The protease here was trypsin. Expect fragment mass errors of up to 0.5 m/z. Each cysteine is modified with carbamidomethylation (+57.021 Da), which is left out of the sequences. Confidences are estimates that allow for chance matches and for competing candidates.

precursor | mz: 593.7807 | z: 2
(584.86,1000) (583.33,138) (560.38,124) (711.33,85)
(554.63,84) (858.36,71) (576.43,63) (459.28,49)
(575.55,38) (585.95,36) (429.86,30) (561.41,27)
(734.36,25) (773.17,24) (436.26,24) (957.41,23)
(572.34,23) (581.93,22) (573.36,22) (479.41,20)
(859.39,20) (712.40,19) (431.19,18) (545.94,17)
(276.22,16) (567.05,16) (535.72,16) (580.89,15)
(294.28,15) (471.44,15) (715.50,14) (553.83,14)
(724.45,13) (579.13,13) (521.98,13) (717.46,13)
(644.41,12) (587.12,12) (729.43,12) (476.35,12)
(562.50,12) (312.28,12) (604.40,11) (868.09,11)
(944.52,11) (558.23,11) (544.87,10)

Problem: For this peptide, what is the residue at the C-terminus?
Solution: Residue: lysine (K).

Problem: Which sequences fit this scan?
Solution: QTVFQFCEK (0.99)

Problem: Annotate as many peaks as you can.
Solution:
y6++	429.86
y3	436.26
b4-NH3	459.28
y7++	479.41
a5	576.43
y4	583.33
parent-H2O++	584.86
y5	711.33
y5 isotope	712.40
b6-NH3	734.36
y6	858.36
y6 isotope	859.39
y7	957.41

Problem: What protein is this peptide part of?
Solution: Isovaleryl-CoA dehydrogenase, mitochondrial (CGI_10020389, K1R8B2), residues 49 to 57 (not unique: other genes encoding it, 3).

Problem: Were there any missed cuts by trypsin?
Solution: The peptide contains none.

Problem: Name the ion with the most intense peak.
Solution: m/z: 584.86 | Ion: parent-H2O++ | Description: the whole peptide after loss of water

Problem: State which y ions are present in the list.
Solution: y3, y4, y5, y6 and y7.